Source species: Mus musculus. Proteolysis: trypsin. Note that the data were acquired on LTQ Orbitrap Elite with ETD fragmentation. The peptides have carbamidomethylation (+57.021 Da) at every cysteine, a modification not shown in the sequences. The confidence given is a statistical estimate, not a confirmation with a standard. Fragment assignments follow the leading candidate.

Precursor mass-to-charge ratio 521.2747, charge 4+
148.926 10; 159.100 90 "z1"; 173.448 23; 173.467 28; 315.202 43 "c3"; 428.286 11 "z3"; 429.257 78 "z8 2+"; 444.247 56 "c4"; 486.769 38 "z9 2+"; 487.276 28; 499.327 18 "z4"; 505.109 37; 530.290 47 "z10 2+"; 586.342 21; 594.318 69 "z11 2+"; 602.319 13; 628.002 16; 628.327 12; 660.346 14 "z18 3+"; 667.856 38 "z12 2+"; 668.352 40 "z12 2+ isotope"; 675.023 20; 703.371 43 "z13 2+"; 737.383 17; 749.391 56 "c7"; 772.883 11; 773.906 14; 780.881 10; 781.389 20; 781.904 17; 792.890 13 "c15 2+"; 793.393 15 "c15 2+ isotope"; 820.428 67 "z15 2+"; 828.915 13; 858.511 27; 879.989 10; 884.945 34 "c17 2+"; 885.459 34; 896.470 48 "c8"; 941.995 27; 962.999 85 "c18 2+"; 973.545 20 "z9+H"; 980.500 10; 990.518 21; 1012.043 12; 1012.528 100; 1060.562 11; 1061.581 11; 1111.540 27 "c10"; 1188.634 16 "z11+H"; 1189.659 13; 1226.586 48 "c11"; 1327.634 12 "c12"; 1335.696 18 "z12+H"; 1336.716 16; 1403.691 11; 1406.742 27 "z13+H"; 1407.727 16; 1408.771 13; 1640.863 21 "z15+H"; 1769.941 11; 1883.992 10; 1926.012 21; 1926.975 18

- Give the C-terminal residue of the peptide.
  Residue: arginine (R).

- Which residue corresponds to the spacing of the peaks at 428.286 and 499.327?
  The residue mass of alanine (A) is 71.037, which matches the gap of 71.041.

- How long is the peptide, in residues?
  It has 19 residues.

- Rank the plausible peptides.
  SLPEHPAFQSDTGISALRR, probability 99%

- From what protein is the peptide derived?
  TBC1 domain family member 8B (Tbc1d8b, A3KGB4), residues 538 to 556.

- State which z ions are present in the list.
  z1, z3, z4, z8, z9, z10, z11, z12, z13, z15 and z18.

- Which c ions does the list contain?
  c3, c4, c7, c8, c10, c11, c12, c15, c17 and c18.